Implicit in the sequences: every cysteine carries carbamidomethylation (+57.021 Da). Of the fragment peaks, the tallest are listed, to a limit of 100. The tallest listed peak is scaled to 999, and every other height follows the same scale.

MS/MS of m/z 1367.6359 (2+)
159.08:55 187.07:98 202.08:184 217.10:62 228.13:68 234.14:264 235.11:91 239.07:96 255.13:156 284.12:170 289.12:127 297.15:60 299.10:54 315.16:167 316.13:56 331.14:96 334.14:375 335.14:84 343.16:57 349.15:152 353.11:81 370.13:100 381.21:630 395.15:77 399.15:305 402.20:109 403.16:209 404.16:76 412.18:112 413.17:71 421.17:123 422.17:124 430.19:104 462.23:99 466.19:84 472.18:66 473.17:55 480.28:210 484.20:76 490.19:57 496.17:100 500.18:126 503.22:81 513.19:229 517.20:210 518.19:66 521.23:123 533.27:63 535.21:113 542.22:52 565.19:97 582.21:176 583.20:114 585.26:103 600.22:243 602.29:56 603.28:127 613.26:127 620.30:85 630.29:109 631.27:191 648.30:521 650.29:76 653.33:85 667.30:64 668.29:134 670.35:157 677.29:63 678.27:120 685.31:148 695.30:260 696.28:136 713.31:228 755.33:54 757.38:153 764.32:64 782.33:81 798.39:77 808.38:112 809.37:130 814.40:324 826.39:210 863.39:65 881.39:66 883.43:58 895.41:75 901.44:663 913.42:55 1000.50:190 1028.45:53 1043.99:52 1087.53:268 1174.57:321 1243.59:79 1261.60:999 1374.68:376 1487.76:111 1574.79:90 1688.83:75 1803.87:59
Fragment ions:
y2+ +SK 234.14
y3+ +F 381.21
y4+ +V 480.28
y5+ +W(+3.99) 670.35
y6+ +S 757.38
y7+ +G 814.40
y8+ +S 901.44
y9+ +V 1000.50
y10+ +S 1087.53
y11+ +S 1174.57
y12+ +S 1261.60
y13+ +I 1374.68
y14+ +L 1487.76
y15+ +S 1574.79
y16+ +N 1688.83
y17+ +D 1803.87
y20++ +PAD 1043.99
b2+ +DA 187.07
b3+ +F 334.14
b4+ +S 421.17
b5+ +N 535.21
b6+ +L 648.30
y5-NH3+ 653.33
y8-H2O+ 883.43
y12-H2O+ 1243.59
b3-H2O+ 316.13
b4-H2O+ 403.16
b5-H2O+ 517.20
b5-NH3+ 518.19
b6-H2O+ 630.29
b6-NH3+ 631.27
a2+ 159.08
a6+ 620.30
internal-SN 202.08
internal-FS-H2O 217.10
internal-NL 228.13
internal-FS 235.11
internal-PAD 284.12
internal-SNL-H2O 297.15
internal-SNL 315.16
internal-FSN-H2O 331.14
internal-FSN 349.15
internal-PADD 399.15
internal-SGSW(+3.99) 422.17
internal-DNSL 430.19
internal-FSNL 462.23
internal-PADDN 513.19
internal-PADDNS 600.22
Call: DAFSNLPADDNSLISSSVSGSW(+3.99)VFSK
Certainty: highly likely
Modifications: oxidation to kynurenine on W22
Formula: C119H180N30O44
Calculated mass: 2733.2770 Da
Precursor error: -7.2 ppm
Intensity explained: 65%
Bonds covered: 21 of 25
Protein: SusC-like TonB-dependent receptor (Fjoh_0403, A5FMY7)
Position in protein: 657-682
Protein's organism: Flavobacterium johnsoniae
Order taken from the database: D1-A2, P7-D9, S25-K26

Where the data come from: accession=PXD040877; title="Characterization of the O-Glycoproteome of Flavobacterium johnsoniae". Sample organism: Flavobacterium johnsoniae UW101. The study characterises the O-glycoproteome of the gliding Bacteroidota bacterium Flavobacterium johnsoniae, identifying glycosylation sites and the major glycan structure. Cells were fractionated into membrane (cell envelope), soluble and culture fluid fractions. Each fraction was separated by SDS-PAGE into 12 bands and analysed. Sample conditions: strain: UW101; material: soluble fraction; extract: SDS-PAGE gel bands, trypsin digest. Cleaved with trypsin. Acquired on Orbitrap Fusion Lumos.